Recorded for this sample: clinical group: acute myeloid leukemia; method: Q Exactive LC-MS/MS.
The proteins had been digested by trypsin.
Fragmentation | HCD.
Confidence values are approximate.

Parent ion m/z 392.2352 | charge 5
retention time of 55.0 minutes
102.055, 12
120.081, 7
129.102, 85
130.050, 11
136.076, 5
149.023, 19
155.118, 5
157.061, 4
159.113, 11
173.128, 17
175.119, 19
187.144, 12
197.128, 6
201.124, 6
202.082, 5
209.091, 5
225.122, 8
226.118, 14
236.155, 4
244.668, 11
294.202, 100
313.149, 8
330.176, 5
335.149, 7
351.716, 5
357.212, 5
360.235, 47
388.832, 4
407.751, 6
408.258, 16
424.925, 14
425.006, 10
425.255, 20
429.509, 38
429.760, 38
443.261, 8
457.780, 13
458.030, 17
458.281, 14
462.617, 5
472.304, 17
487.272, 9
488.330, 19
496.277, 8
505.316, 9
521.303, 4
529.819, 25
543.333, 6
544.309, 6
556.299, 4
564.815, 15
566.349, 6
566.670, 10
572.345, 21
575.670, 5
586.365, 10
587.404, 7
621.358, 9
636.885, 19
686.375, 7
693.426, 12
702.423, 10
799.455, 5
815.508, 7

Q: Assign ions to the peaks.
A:
y_1 +R: 175.119
y_3 +GK: 360.235
y_4 +K: 488.330
y_4(2+): 244.668
y_5 +V: 587.404
y_5(2+): 294.202
y_6 +D: 702.423
y_6(2+): 351.716
y_7 +L: 815.508
y_7(2+): 408.258
y_8(2+) +K: 472.304
y_9(2+) +D: 529.819
y_10(2+) +L: 586.365
y_11(2+) +T: 636.885
y_11(3+): 424.925
y_12(2+) +L: 693.426
y_12(3+): 462.617
y_13(3+) +K: 505.316
y_14(3+) +N: 543.333
y_15(3+) +S: 572.345
b_1 +[Acetyl]-S: 130.050
b_14(2+): 799.455
y_4-NH3(2+): 236.155
y_9-NH3(2+): 521.303
b_2-H2O: 225.122
a_1: 102.055
precursor-NH3(5+): 388.832
int LS-CO: 173.128
int LS: 201.124
int SN: 202.082
int SNK: 330.176
int LDK: 357.212
int LSNK: 443.261
y_11(3+) 13C: 425.255

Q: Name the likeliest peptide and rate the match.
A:
#1 [Acetyl]-SLSNKLTLDKLDVKGKR (99%)

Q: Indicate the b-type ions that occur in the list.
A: b1 and b14.

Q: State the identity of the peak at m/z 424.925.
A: It is y_11(3+) at m/z 424.925: the last 11 residues (TLDKLDVKGKR), charge 3+.